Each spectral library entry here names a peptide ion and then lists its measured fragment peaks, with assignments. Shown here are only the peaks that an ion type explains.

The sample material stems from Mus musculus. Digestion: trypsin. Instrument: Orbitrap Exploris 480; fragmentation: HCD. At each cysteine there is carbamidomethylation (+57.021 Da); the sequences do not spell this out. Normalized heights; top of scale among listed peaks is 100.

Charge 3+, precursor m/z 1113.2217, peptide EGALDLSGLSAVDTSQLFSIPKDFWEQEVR
[120.080,4] <immonium F>
[175.119,7] <y1>
[187.071,9] <b2>
[201.123,5] <internal LS>
[229.118,9] <internal LD>
[240.097,6] <b3-H2O>
[258.109,25] <b3>
[258.144,4] <internal LSG>
[274.187,8] <y2>
[300.155,7] <internal ALD>
[343.195,5] <a4>
[353.181,10] <b4-H2O>
[357.177,7] <internal QEV>
[371.188,5] <b4>
[458.222,4] <a5>
[468.208,33] <b5-H2O>
[486.216,16] <b5>
[531.294,7] <y4>
[571.308,4] <a6>
[581.292,7] <b6-H2O>
[599.304,5] <b6>
[660.330,5] <y5>
[667.330,8] <y10 2+>
[668.325,5] <b7-H2O>
[686.336,3] <b7>
[715.359,3] <y11-NH3 2+>
[725.346,5] <b8-H2O>
[743.358,7] <b8>
[846.409,6] <y6>
[993.477,17] <y7>
[1055.537,10] <y17 2+>
[1108.505,9] <y8>
[1162.582,7] <y19 2+>
[1198.099,9] <y20 2+>
[1241.614,20] <y21 2+>
[1317.653,4] <y23-H2O 2+>
[1326.668,15] <y23 2+>
[1333.653,100] <y10>
[1370.186,19] <y24 2+>
[1426.724,5] <y25 2+>
[1446.734,10] <y11>
[1484.238,6] <y26 2+>
[1533.767,17] <y12>
[1680.844,12] <y13>
Probability: 0.99